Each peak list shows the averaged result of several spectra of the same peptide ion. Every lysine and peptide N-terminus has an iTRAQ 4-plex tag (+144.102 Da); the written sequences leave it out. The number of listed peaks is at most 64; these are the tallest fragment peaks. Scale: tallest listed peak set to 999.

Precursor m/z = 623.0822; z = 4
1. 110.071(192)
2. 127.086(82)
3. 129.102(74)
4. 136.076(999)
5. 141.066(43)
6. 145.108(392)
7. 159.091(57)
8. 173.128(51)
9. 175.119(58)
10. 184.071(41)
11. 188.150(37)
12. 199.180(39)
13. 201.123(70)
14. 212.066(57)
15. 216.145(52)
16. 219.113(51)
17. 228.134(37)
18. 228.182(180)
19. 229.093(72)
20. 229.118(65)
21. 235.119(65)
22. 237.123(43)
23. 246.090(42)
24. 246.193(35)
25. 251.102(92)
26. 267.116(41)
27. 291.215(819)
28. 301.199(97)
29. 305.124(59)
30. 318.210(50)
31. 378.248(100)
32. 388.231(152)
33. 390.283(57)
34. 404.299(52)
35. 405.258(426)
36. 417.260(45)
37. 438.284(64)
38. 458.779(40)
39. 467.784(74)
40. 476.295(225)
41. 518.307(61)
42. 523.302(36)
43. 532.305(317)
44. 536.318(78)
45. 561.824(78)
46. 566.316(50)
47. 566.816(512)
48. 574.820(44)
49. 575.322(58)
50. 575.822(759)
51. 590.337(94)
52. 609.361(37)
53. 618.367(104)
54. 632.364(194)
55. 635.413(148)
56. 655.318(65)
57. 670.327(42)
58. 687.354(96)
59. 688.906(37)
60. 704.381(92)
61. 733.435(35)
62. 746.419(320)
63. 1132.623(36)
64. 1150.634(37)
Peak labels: Imm-Y 136.076 | intact tag 145.108 | internal SL-CO 173.128 | a1 188.150 | internal SL 201.123 | b1 216.145 | internal NN 229.093 | internal ID 229.118 | internal MN 246.090 | y1 291.215 | b3²⁺ 318.210 | y2-NH3 388.231 | y2 405.258 | b5²⁺ 417.260 | b6-H2O²⁺ 458.779 | b6²⁺ 467.784 | y3 476.295 | b7-H2O²⁺ 523.302 | b7²⁺ 532.305 | b8-H2O²⁺ 566.816 | b8²⁺ 575.822 | y4 590.337 | internal FKPT 618.367 | b9²⁺ 632.364 | b3 635.413 | y5-NH3 687.354 | b10²⁺ 688.906 | y5 704.381 | b11²⁺ 746.419 | b8-H2O 1132.623 | b8 1150.634
Top hit: AFKPTTESLIDYMNNANK
Chance of being right: 99%
PTMs: only the fixed ones; Molecular formula: C102[13C]9H177N26[15N]3O33S; Intensity explained: 75%; Residues whose order the peaks leave open: F2-K3, P4-T5, Y12-M13

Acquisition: The sample material stems from Plasmodium falciparum. Fragmentation used: HCD.